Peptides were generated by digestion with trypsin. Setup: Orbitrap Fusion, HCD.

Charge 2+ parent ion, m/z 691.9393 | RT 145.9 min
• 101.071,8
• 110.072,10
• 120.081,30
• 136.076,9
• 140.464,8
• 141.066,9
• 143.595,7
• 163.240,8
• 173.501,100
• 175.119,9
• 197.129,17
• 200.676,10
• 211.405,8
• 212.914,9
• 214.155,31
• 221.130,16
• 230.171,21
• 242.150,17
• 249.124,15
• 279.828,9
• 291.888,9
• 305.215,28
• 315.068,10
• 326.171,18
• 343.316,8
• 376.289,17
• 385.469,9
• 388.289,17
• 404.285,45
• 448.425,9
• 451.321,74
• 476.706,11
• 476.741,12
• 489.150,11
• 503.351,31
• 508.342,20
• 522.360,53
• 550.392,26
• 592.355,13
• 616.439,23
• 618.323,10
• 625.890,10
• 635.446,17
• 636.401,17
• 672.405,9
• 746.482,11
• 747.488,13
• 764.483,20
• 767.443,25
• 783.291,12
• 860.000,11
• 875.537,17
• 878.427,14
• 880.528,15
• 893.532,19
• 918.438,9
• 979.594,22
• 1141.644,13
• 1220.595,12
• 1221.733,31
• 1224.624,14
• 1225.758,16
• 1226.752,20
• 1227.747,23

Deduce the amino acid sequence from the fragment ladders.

The precursor, m/z 691.9393 with charge state 2+, has neutral mass 1381.864 Da.

From a start of water plus a proton (19.018), the y ions read from the C-terminal end:
y1 451.321: +432.303 = K(+304.21)
y2 508.342: +57.021 = G
y ion 636.401: +128.059 = a mass that would fit Q, or A + G
y ion 767.443: +131.042 = M
y ion 880.528: +113.085 = L/I
y ion 979.594: +99.066 = V
Spacing between the final y ion and MH+: 403.28 = V with the terminal +304.21

b ladder from the N-terminus, baseline proton = 1.007:
b1 404.285: +403.278 = V with the terminal +304.21
b2 503.351: +99.066 = V
b3 616.439: +113.088 = L/I
b ion 875.537: +259.098 = a mass that would fit C(+57.02) + V, or M + Q
Subtract the last b ion from the whole peptide (MH+, less water): 489.32 = a mass that would fit G + K(+304.21)

Reading, N- to C-terminus: [TMTpro]-VVLM[gap 128.059]GK[TMTpro] (unresolved stretches are given as masses). L stands for leucine or isoleucine, which have the same mass.

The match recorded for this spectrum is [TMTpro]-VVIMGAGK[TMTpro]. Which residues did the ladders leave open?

128.059: GA, 128.059 by calculation
Whole peptide: calculated 1381.861 Da, measured 1381.864.

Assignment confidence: confident
Matched peaks: {"intact tag": 305.215, "a1+": 376.289, "b1+": 404.285, "y1+": 451.321, "b2+": 503.351, "y2+": 508.342, "b3+": 616.439, "y4+": 636.401, "y5+": 767.443, "b6+": 875.537, "y6+": 880.528, "y7+": 979.594}